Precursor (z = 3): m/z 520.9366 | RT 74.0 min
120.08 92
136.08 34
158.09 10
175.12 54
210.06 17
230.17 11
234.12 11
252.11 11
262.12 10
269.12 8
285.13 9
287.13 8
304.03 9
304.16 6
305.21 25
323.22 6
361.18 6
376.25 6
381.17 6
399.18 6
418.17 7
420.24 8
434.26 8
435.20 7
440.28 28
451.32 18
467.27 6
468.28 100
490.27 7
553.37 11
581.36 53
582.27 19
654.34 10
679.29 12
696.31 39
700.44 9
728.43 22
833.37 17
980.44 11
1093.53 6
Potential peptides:
1. [TMTpro]-YIFHNFMER | 99%
Chemical formula: C67[13C]7H106N16[15N]2O17S
Precursor mass error: +0.0 ppm
Bond coverage: 8 of 8
Organism: Rattus norvegicus
Order not shown by the fragments: none
Ion assignments:
mz,ion
120.08,imm. F
136.08,imm. Y
158.09,y1-NH3
175.12,y1
234.12,internal NF-CO
252.11,internal HN
262.12,internal NF
285.13,internal FH
287.13,y2-NH3
304.16,y2
305.21,whole tag
399.18,internal FHN
418.17,y3-NH3
435.20,y3
440.28,a1
468.28,b1
490.27,b5^2
553.37,a2
581.36,b2
582.27,y4
679.29,y5-NH3
696.31,y5
700.44,a3
728.43,b3
833.37,y6
980.44,y7
1093.53,y8

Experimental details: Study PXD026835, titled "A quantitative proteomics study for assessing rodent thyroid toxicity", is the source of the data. Sample: Rattus norvegicus. Experimental condition: strain: Wistar (RjHan:WI), male; material: liver; fraction: 2. Enzyme used for proteolysis: trypsin. Fragment spectra were generated by HCD and measured on Q Exactive HF.